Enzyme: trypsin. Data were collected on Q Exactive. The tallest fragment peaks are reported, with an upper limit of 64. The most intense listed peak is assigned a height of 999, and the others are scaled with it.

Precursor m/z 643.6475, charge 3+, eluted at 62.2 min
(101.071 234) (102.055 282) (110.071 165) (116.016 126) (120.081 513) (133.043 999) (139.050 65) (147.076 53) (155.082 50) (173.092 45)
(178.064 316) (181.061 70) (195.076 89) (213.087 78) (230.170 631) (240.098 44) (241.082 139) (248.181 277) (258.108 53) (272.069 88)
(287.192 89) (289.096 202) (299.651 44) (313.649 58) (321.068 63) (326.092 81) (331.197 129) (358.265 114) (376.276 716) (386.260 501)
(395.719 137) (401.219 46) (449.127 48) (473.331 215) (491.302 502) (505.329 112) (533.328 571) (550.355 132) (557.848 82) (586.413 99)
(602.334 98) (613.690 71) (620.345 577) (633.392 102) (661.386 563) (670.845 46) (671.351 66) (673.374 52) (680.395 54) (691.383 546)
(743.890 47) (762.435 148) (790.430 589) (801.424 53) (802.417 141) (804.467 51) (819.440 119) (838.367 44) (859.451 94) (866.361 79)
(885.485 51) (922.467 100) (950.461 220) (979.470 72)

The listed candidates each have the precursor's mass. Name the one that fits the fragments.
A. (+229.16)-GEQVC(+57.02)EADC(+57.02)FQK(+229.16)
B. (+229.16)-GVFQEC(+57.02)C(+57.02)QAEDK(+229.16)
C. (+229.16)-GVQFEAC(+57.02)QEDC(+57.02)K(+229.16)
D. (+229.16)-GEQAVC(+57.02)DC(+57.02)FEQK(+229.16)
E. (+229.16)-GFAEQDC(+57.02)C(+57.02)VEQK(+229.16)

(+229.16)-GVFQEC(+57.02)C(+57.02)QAEDK(+229.16), choice B. Matches (b and y ions) = 2 for A, 12 for B, 5 for C, 2 for D and 2 for E.

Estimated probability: 99%
Interpreted peaks: 376.28: y1, 491.30: y2, 620.35: y3, 691.38: y4, 819.44: y5, 979.47: y6, 287.19: b1, 386.26: b2, 533.33: b3, 661.39: b4, 790.43: b5, 950.46: b6, 602.33: y3-H2O, 673.37: y4-H2O, 801.42: y5-H2O, 802.42: y5-NH3, 401.22: y5-H2O(2+), 358.27: a2, 505.33: a3, 633.39: a4, 762.44: a5, 922.47: a6, 240.10: internal QE-H2O, 258.11: internal QE, 289.10: internal C(+57.02)Q, 321.07: internal C(+57.02)C(+57.02), 449.13: internal C(+57.02)C(+57.02)Q, 101.07: imm(Q), 102.06: imm(E), 120.08: imm(F), 133.04: imm(C(cam)), 230.17: intact tag